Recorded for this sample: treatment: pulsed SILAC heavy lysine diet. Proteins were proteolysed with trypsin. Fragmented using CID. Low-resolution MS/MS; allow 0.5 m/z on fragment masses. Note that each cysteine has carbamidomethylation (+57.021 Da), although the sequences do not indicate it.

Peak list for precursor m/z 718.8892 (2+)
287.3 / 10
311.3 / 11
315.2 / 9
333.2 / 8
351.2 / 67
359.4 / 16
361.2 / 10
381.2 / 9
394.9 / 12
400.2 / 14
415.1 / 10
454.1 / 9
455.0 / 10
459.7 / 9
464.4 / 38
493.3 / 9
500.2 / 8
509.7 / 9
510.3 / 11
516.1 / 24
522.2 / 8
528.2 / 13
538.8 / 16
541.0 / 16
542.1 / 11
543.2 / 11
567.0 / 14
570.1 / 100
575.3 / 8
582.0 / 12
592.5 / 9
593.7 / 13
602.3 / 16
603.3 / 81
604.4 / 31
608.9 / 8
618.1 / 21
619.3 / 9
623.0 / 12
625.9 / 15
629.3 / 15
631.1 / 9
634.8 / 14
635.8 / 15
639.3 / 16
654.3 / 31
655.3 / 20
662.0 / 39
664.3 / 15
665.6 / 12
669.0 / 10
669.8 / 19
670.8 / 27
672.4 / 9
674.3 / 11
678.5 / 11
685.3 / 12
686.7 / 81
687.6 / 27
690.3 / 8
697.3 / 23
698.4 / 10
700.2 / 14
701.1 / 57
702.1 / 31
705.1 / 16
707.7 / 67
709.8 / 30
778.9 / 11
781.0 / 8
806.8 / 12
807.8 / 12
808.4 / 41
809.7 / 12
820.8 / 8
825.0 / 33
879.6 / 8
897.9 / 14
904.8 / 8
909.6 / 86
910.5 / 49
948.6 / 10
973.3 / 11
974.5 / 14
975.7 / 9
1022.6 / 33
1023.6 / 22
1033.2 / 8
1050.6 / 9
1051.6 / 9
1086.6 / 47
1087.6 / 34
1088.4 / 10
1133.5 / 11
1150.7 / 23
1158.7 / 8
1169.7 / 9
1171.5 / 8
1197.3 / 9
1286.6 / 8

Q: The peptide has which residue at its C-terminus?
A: K, that is, lysine.

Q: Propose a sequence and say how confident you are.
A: {"TGQQLTSEQLPTK[+6.0201]": "99%"}

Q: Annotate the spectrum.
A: 909.6 [y(8)] | 351.2 [y(3)] | 910.5 [y(8)+i] | 1086.6 [b(10)] | 808.4 [y(7)] | 464.4 [y(4)] | 1087.6 [b(10)+i] | 1022.6 [y(9)] | 709.8 [parent-H2O^2] | 1150.7 [y(10)] | 1023.6 [y(9)+i] | 629.3 [b(6)] | 528.2 [b(5)] | 510.3 [b(5)-H2O] | 415.1 [b(4)] | 592.5 [y(5)] | 575.3 [y(5)-NH3] | 333.2 [y(3)-H2O]

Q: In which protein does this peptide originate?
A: ABI family member 3 binding protein (Abi3bp, A0A338P6S8), residues 1586 to 1598.